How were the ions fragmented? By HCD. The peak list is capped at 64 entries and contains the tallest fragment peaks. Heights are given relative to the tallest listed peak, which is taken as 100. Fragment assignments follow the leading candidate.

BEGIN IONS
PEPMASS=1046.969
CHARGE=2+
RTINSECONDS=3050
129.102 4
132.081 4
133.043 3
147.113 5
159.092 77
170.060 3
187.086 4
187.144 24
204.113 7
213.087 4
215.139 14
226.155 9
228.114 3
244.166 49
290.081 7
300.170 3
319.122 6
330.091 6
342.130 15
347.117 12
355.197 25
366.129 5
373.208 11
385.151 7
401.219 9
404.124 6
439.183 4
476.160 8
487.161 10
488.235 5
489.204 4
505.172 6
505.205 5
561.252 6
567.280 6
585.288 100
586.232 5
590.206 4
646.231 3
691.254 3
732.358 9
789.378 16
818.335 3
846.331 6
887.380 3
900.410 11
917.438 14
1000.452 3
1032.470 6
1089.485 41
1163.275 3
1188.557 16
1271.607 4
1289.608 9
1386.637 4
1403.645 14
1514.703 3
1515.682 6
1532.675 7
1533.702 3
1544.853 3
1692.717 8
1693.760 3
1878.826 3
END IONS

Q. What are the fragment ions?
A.
147.11 y(1) +K
244.17 y(2) +P
373.21 y(3) +E
488.24 y(4) +D
585.29 y(5) +P
732.36 y(6) +F
789.38 y(7) +G
917.44 y(8) +Q
1032.47 y(9) +D
1089.49 y(10) +G
1188.56 y(11) +V
1289.61 y(12) +T
1403.65 y(13) +N
1532.68 y(14) +E
1692.72 y(15) +C(cam)
215.14 b(2) +TL
401.22 b(3) +W
561.25 b(4) +C(cam)
129.10 y(1)-H2O
226.16 y(2)-H2O
355.20 y(3)-H2O
567.28 y(5)-H2O
900.41 y(8)-NH3
887.38 b(7)-H2O
187.14 a(2)
213.09 internal PD
290.08 internal C(cam)E
300.17 internal LW
319.12 internal WC(cam)-CO
342.13 internal PDE
347.12 internal WC(cam)
404.12 internal C(cam)EN
439.18 internal PDEP
476.16 internal WC(cam)E
505.17 internal C(cam)ENT
590.21 internal WC(cam)EN
133.04 C(cam) immonium
159.09 W immonium

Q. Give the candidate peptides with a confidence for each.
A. TLWC(cam)ENTVGDQGFPDEPK
Estimated confidence: 0.99
Runners-up: none found

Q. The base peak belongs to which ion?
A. m/z 585.288, ion y(5), the last 5 residues (PDEPK), charge 1+.

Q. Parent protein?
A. Neutrophil cytosol factor 2 (NCF2, P19878), residues 423 to 440.

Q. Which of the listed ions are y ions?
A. y1, y2, y3, y4, y5, y6, y7, y8, y9, y10, y11, y12, y13, y14 and y15.